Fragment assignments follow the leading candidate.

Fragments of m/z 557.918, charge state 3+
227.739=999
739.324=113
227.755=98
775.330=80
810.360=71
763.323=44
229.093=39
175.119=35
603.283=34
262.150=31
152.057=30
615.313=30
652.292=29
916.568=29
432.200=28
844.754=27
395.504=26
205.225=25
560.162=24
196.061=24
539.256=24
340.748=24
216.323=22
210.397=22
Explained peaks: 175.119 y1 | 262.150 y2 | 652.292 y6 | 739.324 y7 | 763.323 b8 | 810.360 y8
Best match: QSSGSTTNVASTSSDSR
Certainty: 90%
Other candidates: none in contention
PTMs: none | Theoretical neutral mass: 1670.7343 Da | Matched intensity: 17% | Bonds covered: 6 of 16 | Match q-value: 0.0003

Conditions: The proteins had been digested by trypsin. The data were collected using HCD fragmentation.